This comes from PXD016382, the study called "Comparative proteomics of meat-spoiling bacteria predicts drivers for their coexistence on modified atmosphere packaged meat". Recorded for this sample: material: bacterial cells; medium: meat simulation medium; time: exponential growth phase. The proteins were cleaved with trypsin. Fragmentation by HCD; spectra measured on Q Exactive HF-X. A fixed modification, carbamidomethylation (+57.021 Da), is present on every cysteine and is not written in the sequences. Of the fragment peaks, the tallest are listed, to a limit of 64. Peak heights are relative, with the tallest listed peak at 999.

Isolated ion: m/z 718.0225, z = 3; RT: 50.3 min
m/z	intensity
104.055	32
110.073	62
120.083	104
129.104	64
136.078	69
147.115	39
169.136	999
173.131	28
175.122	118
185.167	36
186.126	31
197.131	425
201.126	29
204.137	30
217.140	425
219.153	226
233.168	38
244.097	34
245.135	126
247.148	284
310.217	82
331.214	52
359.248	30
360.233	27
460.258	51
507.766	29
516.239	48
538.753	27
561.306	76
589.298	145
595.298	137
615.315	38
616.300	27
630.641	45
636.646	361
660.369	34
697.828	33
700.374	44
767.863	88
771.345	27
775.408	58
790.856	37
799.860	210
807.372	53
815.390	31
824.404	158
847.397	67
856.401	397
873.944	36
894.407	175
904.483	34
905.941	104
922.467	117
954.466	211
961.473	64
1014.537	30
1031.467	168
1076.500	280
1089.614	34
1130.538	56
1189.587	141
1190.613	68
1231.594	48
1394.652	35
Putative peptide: LMPVLGM(ox)YTVHSW(diox)EEGVR
Estimated confidence: strong
Alternative assignments: none close
Chemical formula: C95H146N24O29S2 | Error: +15.2 ppm | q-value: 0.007 | Organism: Brochothrix thermosphacta | Precursor neutral mass: 2151.046 Da
Peaks accounted for: imm(M) (104.055), imm(H) (110.073), imm(Y) (136.078), y(1)+ (175.122), a(2)+ (217.140), b(2)+ (245.135), int(PVL) (310.217), y(3)+ (331.214), y(4)+ (460.258), y(8)++ (516.239), y(5)+ (589.298), y(10)++ (616.300), y(16)+++ (636.646), y(11)++ (697.828), y(13)-CH4SO++ (767.863), y(12)++ (771.345), y(13)-H2O++ (790.856), y(13)++ (799.860), y(6)+ (807.372), y(14)-CH4SO++ (824.404), y(14)-H2O++ (847.397), y(14)++ (856.401), y(15)-CH4SO++ (873.944), y(7)+ (894.407), y(15)++ (905.941), y(16)-CH4SO++ (922.467), y(16)++ (954.466), y(8)+ (1031.467), y(9)+ (1130.538), y(10)+ (1231.594), y(11)+ (1394.652)